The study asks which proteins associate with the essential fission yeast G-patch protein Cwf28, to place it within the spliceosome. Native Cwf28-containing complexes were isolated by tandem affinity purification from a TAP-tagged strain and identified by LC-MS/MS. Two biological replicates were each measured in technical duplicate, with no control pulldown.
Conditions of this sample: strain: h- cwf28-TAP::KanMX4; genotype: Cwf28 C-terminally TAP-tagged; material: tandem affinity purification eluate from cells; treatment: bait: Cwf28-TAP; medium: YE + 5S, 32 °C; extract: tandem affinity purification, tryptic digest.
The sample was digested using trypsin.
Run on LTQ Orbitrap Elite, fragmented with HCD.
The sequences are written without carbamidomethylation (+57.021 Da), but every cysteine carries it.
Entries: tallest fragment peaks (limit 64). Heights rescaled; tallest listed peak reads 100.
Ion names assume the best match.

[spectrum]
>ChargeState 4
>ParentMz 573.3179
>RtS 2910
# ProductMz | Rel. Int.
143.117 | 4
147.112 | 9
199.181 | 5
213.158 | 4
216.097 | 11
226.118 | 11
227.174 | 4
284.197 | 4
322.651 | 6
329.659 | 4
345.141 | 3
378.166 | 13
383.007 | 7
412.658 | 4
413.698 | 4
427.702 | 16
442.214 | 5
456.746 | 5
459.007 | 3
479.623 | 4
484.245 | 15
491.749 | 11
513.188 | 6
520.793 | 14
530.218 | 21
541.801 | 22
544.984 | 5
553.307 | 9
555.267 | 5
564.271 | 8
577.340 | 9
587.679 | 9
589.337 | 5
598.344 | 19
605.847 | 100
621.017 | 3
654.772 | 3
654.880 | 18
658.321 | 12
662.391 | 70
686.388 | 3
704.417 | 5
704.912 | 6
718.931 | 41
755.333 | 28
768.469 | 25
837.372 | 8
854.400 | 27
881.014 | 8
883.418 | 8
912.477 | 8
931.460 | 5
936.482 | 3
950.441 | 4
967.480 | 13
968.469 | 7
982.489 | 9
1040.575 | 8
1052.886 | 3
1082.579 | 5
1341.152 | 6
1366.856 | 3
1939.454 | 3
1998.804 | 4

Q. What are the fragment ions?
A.
  147.11 y1 +K
  1040.58 y9
  520.79 y9 2+
  577.34 y10 2+ +I
  605.85 y11 2+ +G
  662.39 y12 2+ +L
  718.93 y13 2+ +L
  479.62 y13 3+
  768.47 y14 2+ +V
  881.01 y16 2+ +PQ
  587.68 y16 3+
  216.10 b2 +SQ
  345.14 b3 +E
  530.22 b5 +NA
  755.33 b7 +PQ
  854.40 b8 +V
  967.48 b9 +L
  513.19 b5-NH3
  837.37 b8-NH3
  950.44 b9-NH3
  199.18 LL-CO internal
  213.16 VL internal
  226.12 PQ internal
  227.17 LL internal
  284.20 LLG internal

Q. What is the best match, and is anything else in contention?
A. SQENAPQVLLGISQSHVQVKK
Match confidence: 99%

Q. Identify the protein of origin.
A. Pre-mRNA-splicing factor sap62 (sap62, Q9P7L8), residues 93 to 113.

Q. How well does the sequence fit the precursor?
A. The theoretical value, m/z 573.3183, yields a relative error of -0.7 ppm.

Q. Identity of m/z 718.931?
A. m/z 718.931 represents y13 2+, namely the last 13 residues (LLGISQSHVQVKK), charge 2+.

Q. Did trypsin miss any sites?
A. 1 altogether: after K20.